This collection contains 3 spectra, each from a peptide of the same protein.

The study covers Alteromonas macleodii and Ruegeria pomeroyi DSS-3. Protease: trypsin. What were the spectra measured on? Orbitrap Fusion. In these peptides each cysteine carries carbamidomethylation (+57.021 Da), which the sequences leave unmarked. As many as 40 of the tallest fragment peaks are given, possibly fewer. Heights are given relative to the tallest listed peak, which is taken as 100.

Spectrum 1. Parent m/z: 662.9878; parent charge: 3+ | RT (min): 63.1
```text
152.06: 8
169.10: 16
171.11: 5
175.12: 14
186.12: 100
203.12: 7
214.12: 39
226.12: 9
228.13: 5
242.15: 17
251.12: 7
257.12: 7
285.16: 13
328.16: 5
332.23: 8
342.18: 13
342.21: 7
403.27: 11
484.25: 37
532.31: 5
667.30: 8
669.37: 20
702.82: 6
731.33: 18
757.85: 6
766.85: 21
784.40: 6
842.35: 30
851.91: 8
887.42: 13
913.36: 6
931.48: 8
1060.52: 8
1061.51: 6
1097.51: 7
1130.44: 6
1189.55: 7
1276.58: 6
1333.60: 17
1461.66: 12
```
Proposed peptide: NVAGIAGAGSEEFDHEAGKK, confident, 99%
Fragment ions: 332.23 (y3), 403.27 (y4), 532.31 (y5), 669.37 (y6), 784.40 (y7), 1189.55 (y10), 1276.58 (y11), 1333.60 (y12), 667.30 (y12++), 702.82 (y13++), 1461.66 (y14), 731.33 (y14++), 766.85 (y15++), 851.91 (y17++), 887.42 (y18++), 214.12 (b2), 285.16 (b3), 342.18 (b4), 757.85 (y15-H2O++), 186.12 (a2), 171.11 (internal VA), 228.13 (internal VAG), 242.15 (internal AGI), 257.12 (internal AGAG)

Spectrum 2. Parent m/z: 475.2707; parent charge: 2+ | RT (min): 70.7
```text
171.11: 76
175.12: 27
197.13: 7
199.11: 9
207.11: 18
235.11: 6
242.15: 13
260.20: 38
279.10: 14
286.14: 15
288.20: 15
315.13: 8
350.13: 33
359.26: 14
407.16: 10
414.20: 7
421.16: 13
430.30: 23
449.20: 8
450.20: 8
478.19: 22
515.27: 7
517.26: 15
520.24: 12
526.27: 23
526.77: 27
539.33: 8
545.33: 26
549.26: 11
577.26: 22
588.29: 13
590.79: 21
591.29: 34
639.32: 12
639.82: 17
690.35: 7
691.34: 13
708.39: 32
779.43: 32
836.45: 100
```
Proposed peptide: LGAYDAVLK, confident, 99%
Fragment ions: 260.20 (y2), 359.26 (y3), 430.30 (y4), 545.33 (y5), 708.39 (y6), 779.43 (y7), 836.45 (y8), 171.11 (b2), 242.15 (b3), 520.24 (b5), 690.35 (b7), 207.11 (internal AY-CO), 235.11 (internal AY), 279.10 (internal YD), 286.14 (internal DAV), 350.13 (internal AYD), 407.16 (internal GAYD), 449.20 (internal YDAV)

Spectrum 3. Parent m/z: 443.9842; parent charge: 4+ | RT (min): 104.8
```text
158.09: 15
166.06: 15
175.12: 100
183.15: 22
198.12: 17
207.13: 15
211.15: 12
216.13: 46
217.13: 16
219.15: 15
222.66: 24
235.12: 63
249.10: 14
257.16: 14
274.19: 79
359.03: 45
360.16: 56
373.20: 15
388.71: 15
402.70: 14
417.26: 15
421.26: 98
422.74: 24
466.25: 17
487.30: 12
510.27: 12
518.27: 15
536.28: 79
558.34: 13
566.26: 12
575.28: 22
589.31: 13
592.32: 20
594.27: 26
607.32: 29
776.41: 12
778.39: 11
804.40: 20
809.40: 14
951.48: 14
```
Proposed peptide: SKPFDPHPLFADFVR, confident, 99%
Fragment ions: 175.12 (y1), 274.19 (y2), 421.26 (y3), 536.28 (y4), 607.32 (y5), 216.13 (b2), 575.28 (b5), 809.40 (b7), 510.27 (b9++), 158.09 (y1-NH3), 257.16 (y2-NH3), 518.27 (y4-H2O), 589.31 (y5-H2O), 198.12 (b2-H2O), 207.13 (internal PH-CO), 235.12 (internal PH), 360.16 (internal PFD), 592.32 (internal PHPLF), 594.27 (internal PFDPH)

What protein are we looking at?
CTP synthase (pyrG, Q5LTV0, Ruegeria pomeroyi).

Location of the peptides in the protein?
NVAGIAGAGSEEFDHEAGKK (393-412), LGAYDAVLK (445-453), SKPFDPHPLFADFVR (524-538).

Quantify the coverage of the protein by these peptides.
The coverage comes to 44 of 547 residues, or 8%.